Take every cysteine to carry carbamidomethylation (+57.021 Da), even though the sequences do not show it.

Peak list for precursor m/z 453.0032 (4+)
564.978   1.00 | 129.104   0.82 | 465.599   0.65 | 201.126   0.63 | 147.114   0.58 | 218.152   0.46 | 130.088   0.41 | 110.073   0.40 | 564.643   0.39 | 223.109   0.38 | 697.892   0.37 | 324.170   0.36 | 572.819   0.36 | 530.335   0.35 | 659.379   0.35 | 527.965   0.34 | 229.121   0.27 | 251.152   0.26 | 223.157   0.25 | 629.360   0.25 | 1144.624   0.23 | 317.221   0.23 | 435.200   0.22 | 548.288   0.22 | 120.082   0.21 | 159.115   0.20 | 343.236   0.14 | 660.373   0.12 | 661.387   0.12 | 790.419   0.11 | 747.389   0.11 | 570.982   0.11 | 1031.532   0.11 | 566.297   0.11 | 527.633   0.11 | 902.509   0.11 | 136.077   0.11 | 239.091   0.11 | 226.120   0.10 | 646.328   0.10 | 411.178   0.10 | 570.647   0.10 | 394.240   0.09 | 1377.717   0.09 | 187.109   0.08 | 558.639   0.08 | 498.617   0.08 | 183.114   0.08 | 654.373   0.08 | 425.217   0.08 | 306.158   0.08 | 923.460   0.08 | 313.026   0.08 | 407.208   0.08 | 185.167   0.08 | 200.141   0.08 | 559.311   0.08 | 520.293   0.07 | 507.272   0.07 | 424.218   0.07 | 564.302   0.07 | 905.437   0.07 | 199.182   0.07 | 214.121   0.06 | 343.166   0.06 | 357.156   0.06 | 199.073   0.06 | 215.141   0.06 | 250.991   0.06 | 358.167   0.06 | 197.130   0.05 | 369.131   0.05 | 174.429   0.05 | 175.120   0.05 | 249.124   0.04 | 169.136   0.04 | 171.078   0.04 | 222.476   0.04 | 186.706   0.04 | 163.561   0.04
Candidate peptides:
- VESVHILEDKENVVAK: secure, 99%
Elemental formula: C79H133N21O27; Calculated mass: 1807.9680 Da; Precursor error: +8.7 ppm; Share of listed intensity explained: 59%; Cleavages seen: 13 of 15; Species: Homo sapiens; Observed mass: 1807.984 Da; Residues the ladder does not order: L7-E8, N12-V13
Peaks accounted for:
  110.073 Imm-H
  129.104 y1-H2O+
  130.088 y1-NH3+
  147.114 y1+
  159.115 y3++
  187.109 internal-SV
  200.141 y2-H2O+
  201.126 a2+
  214.121 internal-NV
  218.152 y2+
  223.157 internal-HI-CO
  229.121 b2+
  251.152 internal-HI
  306.158 internal-SVH-H2O
  317.221 y3+
  324.170 internal-SVH
  343.166 internal-ENV
  358.167 internal-LED
  394.240 y7++
  465.599 y12+++
  498.617 y13+++
  507.272 y9-H2O++
  527.633 y14+++
  530.335 y5+
  564.302 y10-NH3++
  570.647 y15+++
  570.982 y15+++ M+1
  572.819 y10++
  629.360 y11++
  659.379 y6+
  697.892 y12++
  902.509 y8+
  1144.624 y10+

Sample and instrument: The sample was obtained from Homo sapiens. Fragmentation mode: HCD.